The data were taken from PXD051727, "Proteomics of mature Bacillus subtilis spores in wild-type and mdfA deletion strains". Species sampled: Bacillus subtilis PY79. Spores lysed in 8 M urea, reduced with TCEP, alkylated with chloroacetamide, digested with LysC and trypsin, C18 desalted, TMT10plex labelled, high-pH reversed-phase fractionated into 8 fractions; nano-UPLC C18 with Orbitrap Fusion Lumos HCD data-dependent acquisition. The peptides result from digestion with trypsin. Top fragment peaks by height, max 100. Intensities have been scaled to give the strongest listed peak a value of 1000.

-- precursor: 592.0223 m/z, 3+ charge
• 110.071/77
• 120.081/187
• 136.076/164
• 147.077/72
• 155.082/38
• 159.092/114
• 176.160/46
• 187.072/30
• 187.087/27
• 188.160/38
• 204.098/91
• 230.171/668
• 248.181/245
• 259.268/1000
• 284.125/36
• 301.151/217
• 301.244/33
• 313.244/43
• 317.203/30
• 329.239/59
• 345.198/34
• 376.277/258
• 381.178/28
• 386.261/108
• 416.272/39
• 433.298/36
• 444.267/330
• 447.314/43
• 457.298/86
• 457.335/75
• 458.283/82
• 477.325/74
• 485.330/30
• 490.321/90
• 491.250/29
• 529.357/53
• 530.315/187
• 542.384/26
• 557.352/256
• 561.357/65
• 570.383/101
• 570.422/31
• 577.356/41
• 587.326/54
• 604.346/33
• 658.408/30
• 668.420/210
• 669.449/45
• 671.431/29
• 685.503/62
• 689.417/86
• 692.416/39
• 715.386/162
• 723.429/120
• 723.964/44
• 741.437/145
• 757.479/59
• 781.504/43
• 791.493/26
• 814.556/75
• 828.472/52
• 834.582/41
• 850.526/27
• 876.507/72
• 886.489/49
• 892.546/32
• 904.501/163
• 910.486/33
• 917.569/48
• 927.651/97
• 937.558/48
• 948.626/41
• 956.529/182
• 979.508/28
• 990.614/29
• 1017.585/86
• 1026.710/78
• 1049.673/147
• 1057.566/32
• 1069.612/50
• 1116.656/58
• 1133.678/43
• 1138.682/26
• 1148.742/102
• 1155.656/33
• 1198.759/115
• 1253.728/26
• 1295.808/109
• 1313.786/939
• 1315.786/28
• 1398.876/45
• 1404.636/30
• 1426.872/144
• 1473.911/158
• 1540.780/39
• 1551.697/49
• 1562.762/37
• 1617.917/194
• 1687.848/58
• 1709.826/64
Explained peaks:
ion	m/z
imm. Y	136.076
y1	147.077
y2-NH3	187.072
y2	204.098
intact tag	230.171
y3-NH3	284.125
y3	301.151
a1	301.244
b1	329.239
a2	416.272
b2	444.267
a3	529.357
b3	557.352
internal LVK[TMT6plex]	570.422
y4	658.408
b5-H2O	723.429
b5	741.437
y5	757.479
a6	876.507
b6-H2O	886.489
b6	904.501
internal PSYLVK[TMT6plex]	917.569
b7	1017.585
b8	1116.656
b9	1473.911
Putative peptide: [TMT6plex]-VDIPSYLVK[TMT6plex]PGQ
Match probability: 0.99
Chemical formula: C77[13C]8H138N16[15N]2O22
Calculated mass: 1773.0442 Da
Error: +0.5 ppm
Intensity explained: 30%
Bond coverage: 10 of 11
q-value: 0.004
Precursor neutral mass: 1773.045 Da
Residues whose order the peaks leave open: P4-S5